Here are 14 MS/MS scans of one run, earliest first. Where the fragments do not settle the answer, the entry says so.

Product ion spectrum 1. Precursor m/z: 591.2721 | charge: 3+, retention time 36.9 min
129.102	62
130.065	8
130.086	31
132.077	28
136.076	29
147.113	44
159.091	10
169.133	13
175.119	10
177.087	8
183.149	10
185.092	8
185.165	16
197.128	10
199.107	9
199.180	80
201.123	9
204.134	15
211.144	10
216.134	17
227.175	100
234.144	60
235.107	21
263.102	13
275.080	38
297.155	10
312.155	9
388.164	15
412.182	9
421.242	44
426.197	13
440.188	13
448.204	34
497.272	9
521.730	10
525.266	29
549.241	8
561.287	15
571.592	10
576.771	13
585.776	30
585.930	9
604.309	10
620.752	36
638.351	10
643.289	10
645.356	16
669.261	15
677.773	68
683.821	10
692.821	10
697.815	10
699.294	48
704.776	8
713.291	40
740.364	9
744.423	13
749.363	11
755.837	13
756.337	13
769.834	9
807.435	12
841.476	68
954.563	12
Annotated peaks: no ion series assigned
Potential peptides: unknown

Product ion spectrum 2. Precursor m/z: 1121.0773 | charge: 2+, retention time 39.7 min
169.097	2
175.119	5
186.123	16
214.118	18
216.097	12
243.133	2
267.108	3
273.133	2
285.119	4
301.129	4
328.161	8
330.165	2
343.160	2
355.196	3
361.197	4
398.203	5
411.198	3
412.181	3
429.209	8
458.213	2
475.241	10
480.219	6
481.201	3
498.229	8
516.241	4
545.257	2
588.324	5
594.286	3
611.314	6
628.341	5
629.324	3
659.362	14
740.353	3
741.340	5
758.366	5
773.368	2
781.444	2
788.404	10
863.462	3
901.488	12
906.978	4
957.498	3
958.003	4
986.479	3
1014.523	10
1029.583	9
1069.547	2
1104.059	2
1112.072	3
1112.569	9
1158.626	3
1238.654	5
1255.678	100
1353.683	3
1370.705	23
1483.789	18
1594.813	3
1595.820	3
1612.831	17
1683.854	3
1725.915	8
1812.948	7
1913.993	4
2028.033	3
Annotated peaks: 175.12 [y1+], 186.12 [a2+], 214.12 [b2+], 216.10 [internal NT], 243.13 [internal LE], 273.13 [internal NW-CO], 301.13 [internal NW], 328.16 [b3+], 330.17 [internal SLE], 355.20 [internal PEK], 361.20 [y2+], 411.20 [b4-H2O+], 412.18 [b4-NH3+], 429.21 [b4+], 458.21 [y3-NH3+], 475.24 [y3+], 498.23 [b5-H2O+], 516.24 [b5+], 588.32 [y4+], 611.31 [b6-H2O+], 628.34 [y10++], 629.32 [b6+], 659.36 [y5+], 740.35 [b7-H2O+], 741.34 [b7-NH3+], 758.37 [b7+], 788.40 [y6+], 863.46 [y14++], 901.49 [y7+], 906.98 [y15++], 957.50 [y16++], 958.00 [y16++ iso1], 986.48 [b9+], 1014.52 [y17++], 1029.58 [y8+], 1112.07 [precursor-H2O++], 1112.57 [precursor-NH3++], 1158.63 [y9+], 1238.65 [y10-NH3+], 1255.68 [y10+], 1353.68 [y11-NH3+], 1370.71 [y11+], 1483.79 [y12+], 1594.81 [y13-H2O+], 1595.82 [y13-H2O+ iso1], 1612.83 [y13+], 1725.92 [y14+], 1812.95 [y15+], 1913.99 [y16+], 2028.03 [y17+]
Potential peptides:
- NVNTSLELDPEKLEAINWR 75%

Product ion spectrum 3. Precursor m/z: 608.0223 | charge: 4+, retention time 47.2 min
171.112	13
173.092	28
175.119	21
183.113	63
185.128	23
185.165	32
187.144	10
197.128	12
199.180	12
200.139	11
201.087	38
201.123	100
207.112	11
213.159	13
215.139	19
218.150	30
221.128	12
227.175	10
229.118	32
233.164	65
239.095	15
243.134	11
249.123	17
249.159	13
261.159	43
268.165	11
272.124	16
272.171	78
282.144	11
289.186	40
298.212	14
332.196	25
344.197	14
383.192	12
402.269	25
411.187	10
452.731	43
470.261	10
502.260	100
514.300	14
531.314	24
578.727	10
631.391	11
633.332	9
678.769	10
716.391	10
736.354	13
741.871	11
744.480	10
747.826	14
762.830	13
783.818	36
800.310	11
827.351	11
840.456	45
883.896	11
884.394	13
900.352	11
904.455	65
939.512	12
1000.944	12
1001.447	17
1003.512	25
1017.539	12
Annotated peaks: 200.14 [y2-H2O+], 201.12 [a2+], 218.15 [y2+], 229.12 [b2+], 272.12 [internal AEA], 282.14 [b3-H2O+], 289.19 [y3+], 402.27 [y4+], 411.19 [b4-H2O+], 531.31 [y5+], 716.39 [y7+], 762.83 [y13++], 827.35 [y14++], 883.90 [y15++], 884.39 [y15++ iso1], 1000.94 [y17++], 1001.45 [y17++ iso1]
Potential peptides:
- EVAEAYLEYLYSDEGQEIAAK with a calcium ion in place of two protons (+37.947 Da) (unlocalised) 90%
Source protein: Sulfate ABC transporter, periplasmic sulfate-binding protein (Cthe_2531, A3DIF4); Protein positions: 282-302

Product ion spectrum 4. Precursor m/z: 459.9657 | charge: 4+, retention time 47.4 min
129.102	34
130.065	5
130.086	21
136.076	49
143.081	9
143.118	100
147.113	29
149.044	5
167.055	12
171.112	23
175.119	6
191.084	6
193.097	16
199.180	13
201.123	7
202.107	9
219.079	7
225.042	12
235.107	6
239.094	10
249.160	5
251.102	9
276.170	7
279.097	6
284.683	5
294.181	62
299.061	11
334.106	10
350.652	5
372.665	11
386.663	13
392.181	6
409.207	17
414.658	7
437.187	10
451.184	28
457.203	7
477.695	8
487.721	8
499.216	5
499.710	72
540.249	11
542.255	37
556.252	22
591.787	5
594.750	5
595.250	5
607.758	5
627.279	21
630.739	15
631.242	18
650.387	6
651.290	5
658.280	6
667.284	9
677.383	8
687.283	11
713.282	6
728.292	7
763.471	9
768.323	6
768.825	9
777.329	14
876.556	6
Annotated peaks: 129.10 [y1-H2O+], 130.09 [y1-NH3+], 136.08 [immonium Y], 143.12 [a2+], 147.11 [y1+], 171.11 [b2+], 191.08 [internal SM-CO], 219.08 [internal SM], 276.17 [y2-H2O+], 294.18 [y2+], 334.11 [internal SMD], 392.18 [y3-NH3+], 409.21 [y3+], 540.25 [y4+], 607.76 [y10-H2O++], 627.28 [y5+], 658.28 [y11-H2O++], 667.28 [y11++], 768.32 [y13-H2O++], 768.83 [y13-H2O++ iso1], 777.33 [y13++]
Potential peptides:
- GILGYTEEPLVSMDFK + a calcium ion in place of two protons (+37.947 Da) (site open) 90%
Source protein: Glyceraldehyde-3-phosphate dehydrogenase (gap, B5Y8H9); Protein positions: 272-287

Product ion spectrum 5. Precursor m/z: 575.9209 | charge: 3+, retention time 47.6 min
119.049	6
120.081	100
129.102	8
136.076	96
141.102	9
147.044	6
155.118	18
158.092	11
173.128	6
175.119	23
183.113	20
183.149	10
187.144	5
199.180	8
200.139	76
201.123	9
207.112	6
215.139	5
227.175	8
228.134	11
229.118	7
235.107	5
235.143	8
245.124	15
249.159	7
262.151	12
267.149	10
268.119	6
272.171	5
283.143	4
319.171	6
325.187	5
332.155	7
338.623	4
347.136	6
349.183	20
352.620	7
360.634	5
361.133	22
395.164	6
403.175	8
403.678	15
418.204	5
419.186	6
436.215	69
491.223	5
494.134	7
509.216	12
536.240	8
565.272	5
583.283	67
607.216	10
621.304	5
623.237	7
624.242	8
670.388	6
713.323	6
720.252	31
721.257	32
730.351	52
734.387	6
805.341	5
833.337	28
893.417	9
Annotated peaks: 120.08 [immonium F], 136.08 [immonium Y], 158.09 [y1-NH3+], 175.12 [y1+], 200.14 [a2+], 207.11 [internal FS-CO], 228.13 [b2+], 235.11 [internal FS], 245.12 [y2-NH3+], 262.15 [y2+], 283.14 [y5-H2O++], 325.19 [b3+], 332.16 [y3-NH3+], 349.18 [y3+], 418.20 [y4-H2O+], 419.19 [y4-NH3+], 436.22 [y4+], 565.27 [y5-H2O+], 583.28 [y5+], 713.32 [y6-NH3+], 720.25 [b6+], 730.35 [y6+], 805.34 [a7+], 833.34 [b7+], 893.42 [y7+]
Potential peptides:
- NLPIDNIYFFSSSR and an iron(III) ion in place of three protons (+52.911 Da), position not fixed by the fragments 90%
Source protein: Aspartate-semialdehyde dehydrogenase (asd, A3DE16); Protein positions: 27-40

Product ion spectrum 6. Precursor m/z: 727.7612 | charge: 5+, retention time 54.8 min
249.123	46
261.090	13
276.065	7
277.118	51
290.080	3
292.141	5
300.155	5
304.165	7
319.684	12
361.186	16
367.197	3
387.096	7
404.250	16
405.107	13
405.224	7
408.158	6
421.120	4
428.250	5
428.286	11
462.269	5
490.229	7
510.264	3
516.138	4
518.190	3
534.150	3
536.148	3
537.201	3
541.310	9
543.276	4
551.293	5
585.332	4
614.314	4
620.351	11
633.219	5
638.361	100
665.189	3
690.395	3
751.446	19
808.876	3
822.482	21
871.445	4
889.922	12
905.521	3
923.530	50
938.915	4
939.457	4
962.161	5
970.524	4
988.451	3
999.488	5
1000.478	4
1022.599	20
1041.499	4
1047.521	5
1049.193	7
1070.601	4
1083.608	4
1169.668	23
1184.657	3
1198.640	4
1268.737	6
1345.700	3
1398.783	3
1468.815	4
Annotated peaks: 249.12 [internal FE-CO], 261.09 [internal EM], 276.07 [internal C(+57.02)D], 277.12 [internal FE], 290.08 [internal EC(+57.02)], 292.14 [internal PHG], 300.16 [internal IAD], 319.68 [y6++], 361.19 [b3+], 387.10 [internal EC(+57.02)D-H2O], 404.25 [y4+], 405.11 [internal EC(+57.02)D], 405.22 [internal LPHG], 408.16 [internal FEM], 421.12 [internal MEC(+57.02)], 428.25 [internal DKIA], 462.27 [y9++], 490.23 [b4+], 518.19 [internal C(+57.02)DEL], 534.15 [internal EC(+57.02)DE], 536.15 [internal MEC(+57.02)D], 537.20 [internal FEME], 541.31 [y5+], 585.33 [y11++], 620.35 [y6-H2O+], 638.36 [y6+], 751.45 [y7+], 822.48 [y8+], 905.52 [y9-H2O+], 923.53 [y9+], 962.16 [y26+++], 999.49 [b26+++], 1022.60 [y10+], 1169.67 [y11+], 1268.74 [y12+], 1468.82 [y14+]
Potential peptides:
- NVFEMEC(+57.02)DELDIDKIADKAEVFVTALPHGISK at M+1 90%
Calculated monoisotopic mass: 3632.7742 Da; Share of listed intensity explained: 80%; Bond coverage: 13 of 31; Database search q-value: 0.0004; Source protein: N-acetyl-gamma-glutamyl-phosphate reductase (argC, A3DGK5); Protein positions: 51-82; Order not shown by the fragments: N1-F3, M5-E6, C7-K18, A19-E20, G29-K32

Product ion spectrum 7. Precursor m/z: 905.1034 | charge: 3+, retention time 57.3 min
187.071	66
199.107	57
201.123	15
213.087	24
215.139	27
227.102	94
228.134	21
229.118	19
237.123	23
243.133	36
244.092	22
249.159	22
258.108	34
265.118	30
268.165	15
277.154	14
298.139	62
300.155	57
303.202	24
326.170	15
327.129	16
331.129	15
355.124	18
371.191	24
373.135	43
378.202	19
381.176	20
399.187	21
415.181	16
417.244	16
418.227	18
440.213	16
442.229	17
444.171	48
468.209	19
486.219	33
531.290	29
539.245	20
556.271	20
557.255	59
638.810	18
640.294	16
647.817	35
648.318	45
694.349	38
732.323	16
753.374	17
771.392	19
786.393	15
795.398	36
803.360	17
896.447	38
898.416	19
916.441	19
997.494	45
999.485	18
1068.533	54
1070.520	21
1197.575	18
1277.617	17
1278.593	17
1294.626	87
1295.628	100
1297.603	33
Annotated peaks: 187.07 [b2+], 199.11 [internal EP-CO], 201.12 [internal IN(+0.98)-CO], 215.14 [internal IT], 227.10 [internal EP], 229.12 [internal IN(+0.98)], 237.12 [internal TY-CO], 243.13 [internal LE], 244.09 [internal EGG], 249.16 [internal YL-CO], 258.11 [internal N(+0.98)AA], 265.12 [internal TY], 277.15 [internal YL], 298.14 [internal PEA], 300.16 [b3+], 303.20 [y3+], 371.19 [internal AIN(+0.98)A], 373.14 [internal EGGE], 378.20 [internal ITY], 399.19 [internal PEAT], 415.18 [b4+], 417.24 [y4+], 440.21 [y8-NH3++], 468.21 [b5-H2O+], 486.22 [b5+], 531.29 [y5+], 539.25 [b6-H2O+], 557.26 [b6+], 638.81 [y12-H2O++], 647.82 [y12++], 648.32 [y12++ iso1], 694.35 [y6+], 753.37 [b8-H2O+], 771.39 [b8+], 795.40 [y7+], 896.45 [y8+], 916.44 [b9-H2O+], 997.49 [y9+], 1068.53 [y10+], 1197.58 [y11+], 1294.63 [y12+], 1295.63 [y12+ iso1]
Potential peptides:
- DAIN(+0.98)AAITYLEGGEPEATTTYNNGVK 99%
Calculated monoisotopic mass: 2712.2766 Da; Share of listed intensity explained: 77%; Bond coverage: 16 of 25; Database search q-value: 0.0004; Source protein: Periplasmic sugar-binding protein (rbsB, B5Y8T2); Protein positions: 308-333; Order not shown by the fragments: D1-A2, I7-T8, Y9-E14, G24-K26

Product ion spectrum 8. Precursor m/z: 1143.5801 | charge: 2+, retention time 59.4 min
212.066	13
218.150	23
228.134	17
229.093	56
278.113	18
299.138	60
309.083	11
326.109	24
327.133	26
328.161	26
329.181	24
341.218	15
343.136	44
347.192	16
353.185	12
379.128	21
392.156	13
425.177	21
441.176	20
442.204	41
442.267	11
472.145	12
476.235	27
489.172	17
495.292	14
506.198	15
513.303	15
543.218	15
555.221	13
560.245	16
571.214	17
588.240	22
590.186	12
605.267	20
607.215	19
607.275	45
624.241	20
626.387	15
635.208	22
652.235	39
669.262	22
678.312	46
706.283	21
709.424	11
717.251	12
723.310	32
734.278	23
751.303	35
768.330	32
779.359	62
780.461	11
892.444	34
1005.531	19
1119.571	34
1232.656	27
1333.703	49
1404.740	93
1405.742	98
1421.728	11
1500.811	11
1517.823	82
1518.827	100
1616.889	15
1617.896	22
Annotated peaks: 218.15 [y2+], 228.13 [internal LN], 229.09 [internal NN], 278.11 [internal YN], 299.14 [a2+], 327.13 [b2+], 328.16 [internal NNV], 329.18 [y3-H2O+], 341.22 [internal LNL], 343.14 [internal NNN], 347.19 [y3+], 392.16 [internal YNN], 441.18 [b3+], 442.20 [internal NNNV], 442.27 [internal TLNL], 476.24 [y4+], 506.20 [internal YNNN], 555.22 [b4+], 607.28 [y5+], 652.24 [b5-NH3+], 669.26 [b5+], 678.31 [y6+], 751.30 [b6-NH3+], 768.33 [b6+], 779.36 [y7+], 892.44 [y8+], 1005.53 [y9+], 1119.57 [y10+], 1232.66 [y11+], 1333.70 [y12+], 1404.74 [y13+], 1405.74 [y13+ iso1], 1517.82 [y14+], 1518.83 [y14+ iso1], 1616.89 [y15+], 1617.90 [y15+ iso1]
Potential peptides:
- YYNNNVIATLNLLTAMEEAK at M+1 99%
Calculated monoisotopic mass: 2284.1409 Da; Share of listed intensity explained: 74%; Bond coverage: 17 of 19; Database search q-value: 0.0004; Source protein: UDP-glucose 4-epimerase (Cthe_0186, A3DBU8); Protein positions: 113-132; Order not shown by the fragments: A19-K20

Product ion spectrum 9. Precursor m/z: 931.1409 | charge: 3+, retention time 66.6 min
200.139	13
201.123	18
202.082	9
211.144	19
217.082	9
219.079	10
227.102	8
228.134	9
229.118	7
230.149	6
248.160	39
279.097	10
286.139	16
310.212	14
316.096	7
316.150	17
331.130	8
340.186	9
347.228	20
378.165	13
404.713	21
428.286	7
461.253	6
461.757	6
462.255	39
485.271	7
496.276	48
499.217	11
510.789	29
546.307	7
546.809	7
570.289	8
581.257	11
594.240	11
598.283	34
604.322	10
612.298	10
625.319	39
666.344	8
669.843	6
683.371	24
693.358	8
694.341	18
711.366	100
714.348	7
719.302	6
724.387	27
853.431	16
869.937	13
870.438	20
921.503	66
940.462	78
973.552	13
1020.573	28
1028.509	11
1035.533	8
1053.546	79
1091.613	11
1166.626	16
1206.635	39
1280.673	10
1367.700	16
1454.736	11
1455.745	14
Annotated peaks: no ion series assigned
Potential peptides: none found

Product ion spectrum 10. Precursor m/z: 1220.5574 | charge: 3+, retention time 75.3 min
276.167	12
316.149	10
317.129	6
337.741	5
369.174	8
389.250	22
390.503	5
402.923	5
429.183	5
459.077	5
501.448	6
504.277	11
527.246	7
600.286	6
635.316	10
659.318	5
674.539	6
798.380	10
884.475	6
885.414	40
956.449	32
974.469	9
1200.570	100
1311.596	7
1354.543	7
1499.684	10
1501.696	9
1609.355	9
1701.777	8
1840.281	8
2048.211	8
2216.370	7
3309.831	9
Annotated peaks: 276.17 [y2+], 316.15 [b3+], 317.13 [internal GMQ], 369.17 [b4-H2O+], 389.25 [y3+], 504.28 [y4+], 527.25 [b6-H2O+], 635.32 [y5+], 798.38 [y6+], 885.41 [y7+], 956.45 [y8+], 974.47 [b10+], 1200.57 [y10+], 1311.60 [y11-NH3+], 1499.68 [y13+]
Potential peptides:
- SDLASAGMQIISM(+15.99)VASYTDSNGNQPFASYMDLTR at M+2 50%
- SDLASAGMQIISM(+15.99)VASYTDSN(+0.98)GNQPFASYMDLTR at M+1 35%
A deamidated peptide is hard to tell from a heavier isotope of the unmodified one.
Source protein: Dipeptide transport system permease protein DppC (COPRO5265_0638, B5Y896); Protein positions: 139-172

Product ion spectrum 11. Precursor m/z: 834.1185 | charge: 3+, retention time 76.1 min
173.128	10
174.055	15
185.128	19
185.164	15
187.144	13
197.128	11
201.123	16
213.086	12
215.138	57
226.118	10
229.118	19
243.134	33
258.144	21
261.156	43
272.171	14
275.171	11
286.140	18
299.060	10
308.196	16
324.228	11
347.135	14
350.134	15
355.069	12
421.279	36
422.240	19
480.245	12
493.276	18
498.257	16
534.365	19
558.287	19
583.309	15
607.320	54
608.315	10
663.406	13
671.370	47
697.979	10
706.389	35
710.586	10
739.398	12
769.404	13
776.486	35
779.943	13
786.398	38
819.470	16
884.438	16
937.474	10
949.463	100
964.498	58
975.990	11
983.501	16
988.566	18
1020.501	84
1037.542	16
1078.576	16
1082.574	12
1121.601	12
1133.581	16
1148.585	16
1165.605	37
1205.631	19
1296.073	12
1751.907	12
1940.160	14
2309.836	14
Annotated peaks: 261.16 [y2+], 286.14 [internal IDG], 350.13 [internal AYD], 558.29 [y5+], 671.37 [y6+], 769.40 [b8+], 786.40 [y7+], 884.44 [b9+], 949.46 [y8+], 983.50 [b10+], 1020.50 [y9+], 1082.57 [b11+], 1133.58 [y10+], 1165.61 [y22++]
Potential peptides:
- AVIDGLEADVVTLALAYDIDS(-18.01)INK 50%
- AVIDGLEADVVTLALAYDID(-18.01)SINK 40%
Positional isomers that this scan does not fully resolve.
Source protein: Sulfate ABC transporter, periplasmic sulfate-binding protein (Cthe_2531, A3DIF4); Protein positions: 95-118

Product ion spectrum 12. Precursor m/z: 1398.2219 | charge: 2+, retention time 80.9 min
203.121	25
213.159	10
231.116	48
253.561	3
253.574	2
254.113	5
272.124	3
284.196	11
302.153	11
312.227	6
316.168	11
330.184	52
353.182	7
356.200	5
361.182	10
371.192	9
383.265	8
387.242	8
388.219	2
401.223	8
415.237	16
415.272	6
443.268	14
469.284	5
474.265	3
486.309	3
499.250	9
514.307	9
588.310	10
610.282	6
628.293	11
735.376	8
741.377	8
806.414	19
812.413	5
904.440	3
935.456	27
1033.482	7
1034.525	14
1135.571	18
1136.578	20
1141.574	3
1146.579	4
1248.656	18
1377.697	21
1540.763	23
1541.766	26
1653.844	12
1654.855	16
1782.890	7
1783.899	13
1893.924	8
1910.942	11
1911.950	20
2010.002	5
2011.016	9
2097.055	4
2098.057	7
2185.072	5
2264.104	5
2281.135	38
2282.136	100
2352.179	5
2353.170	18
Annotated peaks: 203.12 [a2+], 213.16 [internal VL], 231.12 [b2+], 254.11 [internal PSS-H2O], 272.12 [internal PSS], 284.20 [internal VLA], 312.23 [internal VVL], 330.18 [b3+], 353.18 [internal QEL-H2O], 361.18 [y3+], 371.19 [internal QEL], 383.27 [internal VVLA], 415.27 [a4+], 443.27 [b4+], 474.27 [y4+], 486.31 [a5+], 499.25 [internal PSSVQ], 514.31 [b5+], 588.31 [y5+], 628.29 [internal PSSVQE], 735.38 [y6+], 806.41 [y7+], 935.46 [y8+], 1034.53 [y9+], 1135.57 [y10+], 1136.58 [y10+ iso1], 1248.66 [y11+], 1377.70 [y12+], 1540.76 [y13+], 1541.77 [y13+ iso1], 1653.84 [y14+], 1654.86 [y14+ iso1], 1782.89 [y15+], 1783.90 [y15+ iso1], 1893.92 [y16-NH3+], 1910.94 [y16+], 1911.95 [y16+ iso1], 2010.00 [y17+], 2011.02 [y17+ iso1], 2097.06 [y18+], 2098.06 [y18+ iso1], 2264.10 [y20-NH3+], 2281.14 [y20+], 2282.14 [y20+ iso1], 2352.18 [y21+], 2353.17 [y21+ iso1]
Potential peptides:
- MVVLAPSSVQELYELTVEAFNIADR at M+1 99%
Calculated monoisotopic mass: 2793.4259 Da; Share of listed intensity explained: 87%; Bond coverage: 20 of 24; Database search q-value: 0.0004; Source protein: Pyruvate flavodoxin/ferredoxin oxidoreductase domain protein (Cthe_0866, A3DDS1); Protein positions: 130-154; Order not shown by the fragments: M1-V2, P6-S7, A23-R25

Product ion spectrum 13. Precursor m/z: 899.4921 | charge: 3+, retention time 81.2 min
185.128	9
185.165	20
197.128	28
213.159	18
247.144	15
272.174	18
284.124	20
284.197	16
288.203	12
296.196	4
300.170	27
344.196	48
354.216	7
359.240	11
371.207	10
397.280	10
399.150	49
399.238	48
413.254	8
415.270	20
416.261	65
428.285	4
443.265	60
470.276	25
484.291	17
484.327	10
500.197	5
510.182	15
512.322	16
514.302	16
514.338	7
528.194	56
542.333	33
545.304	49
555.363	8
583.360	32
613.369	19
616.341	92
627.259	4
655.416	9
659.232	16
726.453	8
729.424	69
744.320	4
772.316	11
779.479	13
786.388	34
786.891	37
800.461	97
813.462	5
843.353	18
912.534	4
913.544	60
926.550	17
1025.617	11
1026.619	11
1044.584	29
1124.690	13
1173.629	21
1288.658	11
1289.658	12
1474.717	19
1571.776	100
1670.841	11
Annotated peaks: 185.13 [internal IA], 185.17 [a2+], 197.13 [internal PV], 213.16 [b2+], 247.14 [internal VF], 272.17 [internal LW-CO], 284.12 [internal PGE], 288.20 [y2+], 296.20 [internal VVP], 300.17 [internal LW], 344.20 [internal PVF], 359.24 [y3+], 371.21 [internal WIA], 399.15 [internal PGED], 399.24 [b3+], 413.25 [internal LWI], 416.26 [y4+], 443.27 [internal PVFV], 484.29 [internal LWIA], 484.33 [a4+], 512.32 [b4+], 528.19 [internal PGEDE], 542.33 [internal PVFVV], 545.30 [y5+], 555.36 [a5+], 583.36 [b5+], 616.34 [y6+], 659.23 [internal PGEDEM], 729.42 [y7+], 779.48 [b7+], 786.39 [y15++], 786.89 [y15++ iso1], 800.46 [y8+], 913.54 [y9+], 926.55 [b8+], 1025.62 [b9+], 1026.62 [b9+ iso1], 1044.58 [y10+], 1124.69 [b10+], 1173.63 [y11+], 1288.66 [y12+], 1289.66 [y12+ iso1], 1474.72 [y14+], 1571.78 [y15+], 1670.84 [y16+]
Potential peptides:
- VLWIAPVFVVPGEDEMLALAEGALR at M+1 99%
Calculated monoisotopic mass: 2694.4455 Da; Share of listed intensity explained: 87%; Bond coverage: 20 of 24; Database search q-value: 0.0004; Source protein: Probable butyrate kinase (buk, B5Y8N2); Protein positions: 321-345; Order not shown by the fragments: V1-L2, P6-V7, G12-E13, L24-R25

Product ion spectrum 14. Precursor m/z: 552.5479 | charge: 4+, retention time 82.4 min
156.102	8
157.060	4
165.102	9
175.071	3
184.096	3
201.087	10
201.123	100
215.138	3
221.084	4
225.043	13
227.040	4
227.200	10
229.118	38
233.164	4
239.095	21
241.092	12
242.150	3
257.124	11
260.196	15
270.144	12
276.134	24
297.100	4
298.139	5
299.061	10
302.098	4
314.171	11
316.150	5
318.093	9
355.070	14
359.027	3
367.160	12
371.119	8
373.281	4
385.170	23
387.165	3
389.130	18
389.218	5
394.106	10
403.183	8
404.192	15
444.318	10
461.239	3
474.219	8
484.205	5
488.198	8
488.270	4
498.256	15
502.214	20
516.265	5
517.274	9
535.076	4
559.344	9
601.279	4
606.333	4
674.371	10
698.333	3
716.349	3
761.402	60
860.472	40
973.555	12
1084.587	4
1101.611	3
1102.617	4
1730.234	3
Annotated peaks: 157.06 [internal SS-H2O], 175.07 [internal SS], 201.09 [internal AE], 201.12 [a2+], 229.12 [b2+], 242.15 [internal QI], 257.12 [internal QQ], 260.20 [y2+], 276.13 [internal FQ], 298.14 [b3-H2O+], 302.10 [internal DDA], 314.17 [internal IAE], 316.15 [b3+], 318.09 [internal SDD], 373.28 [y3+], 385.17 [b4-H2O+], 389.13 [internal SDDA], 389.22 [internal IFQ], 403.18 [b4+], 404.19 [internal FQQ], 444.32 [y4+], 461.24 [internal AEIF], 488.27 [a5+], 498.26 [b5-H2O+], 516.27 [b5+], 517.27 [internal IFQQ], 559.34 [y5+], 606.33 [y11-H2O++], 674.37 [y6+], 698.33 [b7-H2O+], 716.35 [b7+], 761.40 [y7+], 860.47 [y8+], 973.56 [y9+], 1084.59 [y10-NH3+], 1101.61 [y10+], 1102.62 [y10+ iso1]
Potential peptides:
- DISSIAEIFQQIVSDDALIK at M+2 98%
Calculated monoisotopic mass: 2204.1576 Da; Share of listed intensity explained: 70%; Bond coverage: 14 of 19; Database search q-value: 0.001; Source protein: Cell division protein FtsZ (ftsZ, B5Y8D3); Protein positions: 278-297; Order not shown by the fragments: D1-I2, A6-E7, I8-Q10, I19-K20

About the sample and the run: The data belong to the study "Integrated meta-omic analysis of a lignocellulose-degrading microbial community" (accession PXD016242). Sample details: organism: SEM1b microbial consortium (Ruminiclostridium thermocellum, Coprothermobacter proteolyticus, Methanothermobacter thermautotrophicus and others); material: cells from culture; medium: spruce cellulose medium; time: 13 h. enzyme=trypsin. Instrument = Q Exactive; fragmentation = HCD.